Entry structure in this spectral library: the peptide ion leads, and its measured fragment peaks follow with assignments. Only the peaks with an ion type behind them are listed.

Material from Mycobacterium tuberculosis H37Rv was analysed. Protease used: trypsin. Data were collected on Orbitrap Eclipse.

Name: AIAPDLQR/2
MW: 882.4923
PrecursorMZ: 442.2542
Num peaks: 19
157.134 100 a2
158.092 3 y1-NH3
175.119 22 y1
185.092 4 internal PD-CO
185.129 38 b2
213.087 8 internal PD
256.166 5 b3
286.151 5 y2-NH3
303.178 6 y2
314.675 57 y5^2
326.172 4 internal PDL
350.194 4 y6^2
416.263 53 y3
514.263 5 y4-NH3
531.289 46 y4
611.315 6 y5-NH3
628.342 91 y5
682.352 4 y6-NH3
699.379 77 y6
Confidence: very high

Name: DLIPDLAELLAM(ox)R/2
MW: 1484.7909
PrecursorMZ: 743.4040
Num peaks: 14
175.119 17 y1
201.123 66 a2
229.119 45 b2
326.171 28 internal IPD
393.196 11 y3
506.282 18 y4
619.360 17 y5
748.405 26 y6
755.442 23 y7-CH4SO
819.443 27 y7
868.531 17 y8-CH4SO
1047.550 11 y9
1080.605 100 y10-CH4SO
1144.603 51 y10
Confidence: very high